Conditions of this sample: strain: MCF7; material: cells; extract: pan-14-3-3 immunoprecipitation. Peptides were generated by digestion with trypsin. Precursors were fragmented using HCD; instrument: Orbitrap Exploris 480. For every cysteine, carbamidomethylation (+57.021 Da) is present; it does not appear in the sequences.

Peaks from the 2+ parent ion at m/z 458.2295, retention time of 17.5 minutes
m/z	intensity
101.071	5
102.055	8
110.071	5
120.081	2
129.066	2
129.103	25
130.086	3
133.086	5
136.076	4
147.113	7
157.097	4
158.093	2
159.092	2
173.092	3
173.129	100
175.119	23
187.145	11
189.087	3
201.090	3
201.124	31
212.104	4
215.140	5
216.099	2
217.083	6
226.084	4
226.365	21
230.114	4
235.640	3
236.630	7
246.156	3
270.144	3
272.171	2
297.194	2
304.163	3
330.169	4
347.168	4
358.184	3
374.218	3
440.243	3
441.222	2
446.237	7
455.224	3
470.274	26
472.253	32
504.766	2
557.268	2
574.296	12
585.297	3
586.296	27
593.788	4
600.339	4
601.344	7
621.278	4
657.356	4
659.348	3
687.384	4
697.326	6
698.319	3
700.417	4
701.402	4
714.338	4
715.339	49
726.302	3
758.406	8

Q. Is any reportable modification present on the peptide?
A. No modifications to list.

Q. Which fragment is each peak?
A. 175.119 (y1); 304.163 (y2); 472.253 (y4); 236.630 (y4++); 586.296 (y5); 715.339 (y6); 201.124 (b2); 330.169 (b3); 158.093 (y1-NH3); 455.224 (y4-NH3); 697.326 (y6-H2O); 698.319 (y6-NH3); 173.129 (a2); 173.092 (int(AE-CO)); 201.090 (int(AE)); 212.104 (int(NP)); 102.055 (Imm-E)

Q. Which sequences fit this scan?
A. SLENPAER, confident, 99%

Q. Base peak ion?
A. The ion at m/z 173.129 is a2, corresponding to the first 2 residues (SL), charge 1+, minus CO.